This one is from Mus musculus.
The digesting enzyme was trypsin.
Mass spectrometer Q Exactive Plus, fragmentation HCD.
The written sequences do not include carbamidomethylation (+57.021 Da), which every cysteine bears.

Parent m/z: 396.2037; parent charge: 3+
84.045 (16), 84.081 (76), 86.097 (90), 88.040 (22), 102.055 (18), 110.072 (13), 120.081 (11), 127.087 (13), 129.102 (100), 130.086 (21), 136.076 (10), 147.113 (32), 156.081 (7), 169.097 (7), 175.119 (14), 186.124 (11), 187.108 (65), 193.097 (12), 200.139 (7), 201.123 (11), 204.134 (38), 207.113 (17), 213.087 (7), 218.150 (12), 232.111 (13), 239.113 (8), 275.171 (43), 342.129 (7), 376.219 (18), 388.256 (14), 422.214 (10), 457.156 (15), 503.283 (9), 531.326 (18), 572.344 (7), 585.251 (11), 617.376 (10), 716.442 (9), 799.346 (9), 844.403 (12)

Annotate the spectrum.
84.045 is imm. E-H2O; 84.081 is imm. K-NH3; 86.097 is imm. L/I; 88.040 is a1; 102.055 is imm. E; 129.102 is y1-H2O; 130.086 is y1-NH3; 147.113 is y1; 186.124 is y2-H2O; 187.108 is a2; 204.134 is y2; 213.087 is int. PD; 275.171 is y3; 342.129 is int. PDE; 388.256 is y4; 457.156 is int. PDED; 503.283 is y5; 799.346 is b7; 844.403 is y8

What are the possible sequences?
DVKPDEDLAGK
Probability: 0.99
Alternative assignments: none close

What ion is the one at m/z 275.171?
The peak at m/z 275.171 belongs to y3, i.e. the last 3 residues (AGK), charge 1+.

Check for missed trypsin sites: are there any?
Missed cleavages: none.